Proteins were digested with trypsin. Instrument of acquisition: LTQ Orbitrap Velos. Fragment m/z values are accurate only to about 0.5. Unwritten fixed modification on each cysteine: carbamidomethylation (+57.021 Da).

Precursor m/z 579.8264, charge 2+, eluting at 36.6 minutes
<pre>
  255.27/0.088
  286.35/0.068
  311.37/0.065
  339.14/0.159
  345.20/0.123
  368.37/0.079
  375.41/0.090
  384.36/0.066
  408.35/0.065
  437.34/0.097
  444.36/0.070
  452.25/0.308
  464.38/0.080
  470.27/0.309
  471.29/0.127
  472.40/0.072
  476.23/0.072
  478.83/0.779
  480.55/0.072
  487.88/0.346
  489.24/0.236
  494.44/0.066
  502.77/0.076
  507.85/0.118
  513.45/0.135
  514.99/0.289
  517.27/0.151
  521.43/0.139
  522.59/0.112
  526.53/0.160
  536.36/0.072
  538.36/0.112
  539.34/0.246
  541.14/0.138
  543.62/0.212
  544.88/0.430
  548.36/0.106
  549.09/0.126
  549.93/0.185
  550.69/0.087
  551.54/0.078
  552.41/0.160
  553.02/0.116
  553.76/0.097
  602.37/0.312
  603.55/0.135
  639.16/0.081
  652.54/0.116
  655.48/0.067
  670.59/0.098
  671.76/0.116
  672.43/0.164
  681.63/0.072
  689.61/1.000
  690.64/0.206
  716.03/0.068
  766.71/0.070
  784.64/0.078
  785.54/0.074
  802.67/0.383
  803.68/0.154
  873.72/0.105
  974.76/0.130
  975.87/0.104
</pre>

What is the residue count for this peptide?
The peptide has 11 residues.

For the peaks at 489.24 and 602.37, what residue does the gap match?
The distance between the peaks is 113.13, which fits the residue mass of leucine or isoleucine (L/I), 113.08.

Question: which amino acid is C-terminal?
Lysine, i.e. K.

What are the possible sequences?
* LATALSLNNNK (prob. 99%)

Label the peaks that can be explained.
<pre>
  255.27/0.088 n/a
  286.35/0.068 b3
  311.37/0.065 n/a
  339.14/0.159 n/a
  345.20/0.123 n/a
  368.37/0.079 n/a
  375.41/0.090 y3
  384.36/0.066 n/a
  408.35/0.065 n/a
  437.34/0.097 y8++
  444.36/0.070 n/a
  452.25/0.308 n/a
  464.38/0.080 n/a
  470.27/0.309 b5
  471.29/0.127 b5 isotope
  472.40/0.072 n/a
  476.23/0.072 n/a
  478.83/0.779 n/a
  480.55/0.072 n/a
  487.88/0.346 y9++
  489.24/0.236 y4
  494.44/0.066 n/a
  502.77/0.076 n/a
  507.85/0.118 n/a
  513.45/0.135 n/a
  514.99/0.289 n/a
  517.27/0.151 n/a
  521.43/0.139 n/a
  522.59/0.112 n/a
  526.53/0.160 n/a
  536.36/0.072 n/a
  538.36/0.112 n/a
  539.34/0.246 b6-H2O
  541.14/0.138 n/a
  543.62/0.212 n/a
  544.88/0.430 n/a
  548.36/0.106 n/a
  549.09/0.126 n/a
  549.93/0.185 n/a
  550.69/0.087 n/a
  551.54/0.078 n/a
  552.41/0.160 n/a
  553.02/0.116 n/a
  553.76/0.097 n/a
  602.37/0.312 y5
  603.55/0.135 y5 isotope
  639.16/0.081 n/a
  652.54/0.116 b7-H2O
  655.48/0.067 n/a
  670.59/0.098 b7
  671.76/0.116 n/a
  672.43/0.164 y6-NH3
  681.63/0.072 n/a
  689.61/1.000 y6
  690.64/0.206 y6 isotope
  716.03/0.068 n/a
  766.71/0.070 b8-H2O
  784.64/0.078 n/a
  785.54/0.074 n/a
  802.67/0.383 y7
  803.68/0.154 y7 isotope
  873.72/0.105 y8
  974.76/0.130 y9
  975.87/0.104 y9 isotope
</pre>